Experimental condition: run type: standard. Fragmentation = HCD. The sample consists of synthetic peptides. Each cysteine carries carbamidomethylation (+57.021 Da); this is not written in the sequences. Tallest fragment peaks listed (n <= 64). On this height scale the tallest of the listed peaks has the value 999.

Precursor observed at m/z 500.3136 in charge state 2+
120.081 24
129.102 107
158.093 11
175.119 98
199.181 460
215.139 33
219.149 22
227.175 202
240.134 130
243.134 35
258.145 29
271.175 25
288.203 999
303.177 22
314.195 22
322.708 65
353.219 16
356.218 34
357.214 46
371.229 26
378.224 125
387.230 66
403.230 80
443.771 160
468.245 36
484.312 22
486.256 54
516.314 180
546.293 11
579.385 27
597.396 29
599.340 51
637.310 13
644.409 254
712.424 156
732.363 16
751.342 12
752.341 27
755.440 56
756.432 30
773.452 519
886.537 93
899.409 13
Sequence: LLEKLDIR - 99%
Modifications: none | Formula: C45H82N12O13 | Monoisotopic mass: 998.6124 Da | Mass error: +0.2 ppm | Share of listed intensity explained: 92% | Bond coverage: 7 of 7
Fragment annotation: [(158.093, "y1-NH3"), (175.119, "y1"), (199.181, "a2"), (215.139, "internal-LE-CO"), (227.175, "b2"), (240.134, "internal-EK-H2O"), (243.134, "internal-LE"), (258.145, "internal-EK"), (271.175, "y2-NH3"), (288.203, "y2"), (314.195, "y5-NH3++"), (322.708, "y5++"), (353.219, "internal-LEK-H2O"), (356.218, "b3"), (357.214, "internal-KLD"), (371.229, "internal-LEK"), (378.224, "y6-H2O++"), (387.230, "y6++"), (403.230, "y3"), (443.771, "y7++"), (484.312, "b4"), (486.256, "internal-EKLD"), (516.314, "y4"), (579.385, "b5-H2O"), (597.396, "b5"), (644.409, "y5"), (712.424, "b6"), (755.440, "y6-H2O"), (756.432, "y6-NH3"), (773.452, "y6"), (886.537, "y7")]